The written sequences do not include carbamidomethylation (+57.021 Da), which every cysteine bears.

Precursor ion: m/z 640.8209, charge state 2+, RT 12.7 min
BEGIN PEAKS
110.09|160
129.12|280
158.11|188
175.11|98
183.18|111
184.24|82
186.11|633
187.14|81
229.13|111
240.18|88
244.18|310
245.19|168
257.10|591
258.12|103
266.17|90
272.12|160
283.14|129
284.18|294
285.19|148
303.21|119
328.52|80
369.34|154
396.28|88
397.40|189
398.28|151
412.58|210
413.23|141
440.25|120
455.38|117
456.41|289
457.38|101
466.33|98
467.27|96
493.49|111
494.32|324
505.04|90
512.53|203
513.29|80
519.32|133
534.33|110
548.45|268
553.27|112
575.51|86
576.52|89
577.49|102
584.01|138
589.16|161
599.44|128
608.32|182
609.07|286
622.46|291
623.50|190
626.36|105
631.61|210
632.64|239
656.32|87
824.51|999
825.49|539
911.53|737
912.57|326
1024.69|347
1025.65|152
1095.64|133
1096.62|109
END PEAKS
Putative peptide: NAALSPAHSEQR
Reliability: very high, 99%
PTMs: none
Chemical formula: C52H85N19O19
Theoretical neutral mass: 1279.6269 Da
Error: +0.3 ppm
Backbone bonds with an ion: 9 of 11
From protein: 14-3-3 superfamily protein (TGME49_269960, S8F1B8)
Organism: Toxoplasma gondii
Order not shown by the fragments: P6-A7, S9-E10
Annotation: y1 175.11; y2 303.21; y4 519.32; y5 656.32; y7 824.51; y8 911.53; y8^2+ 456.41; y9 1024.69; y10 1095.64; y10^2+ 548.45; y11^2+ 584.01; b2 186.11; b3 257.10; b3-17 240.18; b5-17 440.25; b7-17 608.32; a3 229.13; a2 or y1-17 158.11; imm(H) 110.09; y7 M+1 825.49; y8 M+1 912.57; y9 M+1 1025.65; y10 M+1 1096.62

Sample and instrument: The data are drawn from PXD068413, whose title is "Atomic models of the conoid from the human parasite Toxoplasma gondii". The sample originates from Toxoplasma gondii. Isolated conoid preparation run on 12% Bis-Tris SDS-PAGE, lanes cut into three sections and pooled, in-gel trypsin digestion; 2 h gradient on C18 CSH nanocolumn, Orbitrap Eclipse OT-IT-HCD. enzyme=trypsin. MS/MS acquired on Orbitrap Eclipse. The fragment scans are low resolution (about ±0.5 m/z).